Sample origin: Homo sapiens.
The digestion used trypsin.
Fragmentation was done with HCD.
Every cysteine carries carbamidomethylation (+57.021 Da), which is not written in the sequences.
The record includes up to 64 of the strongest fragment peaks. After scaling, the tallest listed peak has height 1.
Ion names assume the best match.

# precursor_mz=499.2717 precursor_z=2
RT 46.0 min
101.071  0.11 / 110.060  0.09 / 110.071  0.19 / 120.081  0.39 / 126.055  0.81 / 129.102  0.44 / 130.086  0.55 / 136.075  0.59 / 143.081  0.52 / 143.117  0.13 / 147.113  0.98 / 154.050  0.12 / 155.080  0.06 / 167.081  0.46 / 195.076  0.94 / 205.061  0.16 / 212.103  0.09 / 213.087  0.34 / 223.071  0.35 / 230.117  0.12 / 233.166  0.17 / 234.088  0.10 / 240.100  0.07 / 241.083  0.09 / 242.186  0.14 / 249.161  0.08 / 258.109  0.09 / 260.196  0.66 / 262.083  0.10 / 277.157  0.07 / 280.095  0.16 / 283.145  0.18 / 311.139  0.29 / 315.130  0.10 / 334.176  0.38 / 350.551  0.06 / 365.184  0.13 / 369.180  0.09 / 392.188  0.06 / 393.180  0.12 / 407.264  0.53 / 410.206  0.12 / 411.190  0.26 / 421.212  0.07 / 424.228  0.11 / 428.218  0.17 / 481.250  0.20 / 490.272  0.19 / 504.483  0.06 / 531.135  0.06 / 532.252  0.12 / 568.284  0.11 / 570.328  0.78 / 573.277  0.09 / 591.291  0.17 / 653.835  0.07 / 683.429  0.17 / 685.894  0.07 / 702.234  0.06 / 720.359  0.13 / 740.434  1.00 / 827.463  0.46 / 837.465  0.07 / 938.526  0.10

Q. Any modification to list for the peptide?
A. Reportable modification: yes; acetylation on the N-terminus.

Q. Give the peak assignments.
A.
740.434  y6
147.113  y1
570.328  y4
260.196  y2
136.075  Y immonium
130.086  y1-NH3
407.264  y3
143.081  a1
827.463  y7
129.102  y1-H2O
120.081  F immonium
334.176  int(GLY)
311.139  int(YF)
411.190  b4-NH3
490.272  p-H2O(2+)
283.145  int(YF-CO)
428.218  b4
242.186  y2-H2O
230.117  a2
410.206  b4-H2O
101.071  Q immonium
315.130  b3
241.083  b2-NH3
258.109  b2
240.100  b2-H2O
277.157  y4-NH3(2+)

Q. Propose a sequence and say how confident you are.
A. (+42.01)-QSGLYFIK
ID confidence: near certain

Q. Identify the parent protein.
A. Fibrinogen gamma chain (FGG, P02679), residues 189 to 196.